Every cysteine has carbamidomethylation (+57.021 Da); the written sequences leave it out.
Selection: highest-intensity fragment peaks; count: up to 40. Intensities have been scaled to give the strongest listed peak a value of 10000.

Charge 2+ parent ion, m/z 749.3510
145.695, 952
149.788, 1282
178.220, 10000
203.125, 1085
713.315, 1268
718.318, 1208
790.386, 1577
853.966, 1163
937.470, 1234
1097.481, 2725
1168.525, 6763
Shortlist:
* SK[GG]ACFGAENLMR - 90%
Modifications: a diglycine remnant of ubiquitin on K2
Elemental formula: C61H100N20O20S2
Calculated mass: 1496.6864 Da
Precursor mass error: +0.7 ppm
Taxon: Homo sapiens
Order taken from the database: S1-K2, G6-R12
Fragment assignments:
y10+ 1168.525
y9+ 1097.481
y7+ 790.386
y8+ 937.470

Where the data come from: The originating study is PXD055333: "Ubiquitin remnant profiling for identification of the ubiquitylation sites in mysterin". Sampled organism(s): Homo sapiens. The sample: strain: HEK293T; material: cells; genotype: mysterin RING finger mutant (H4014N) overexpression; extract: K-ε-GG ubiquitin remnant peptide enrichment. The enzyme used for digestion was trypsin. Acquired on Orbitrap Fusion Lumos with HCD.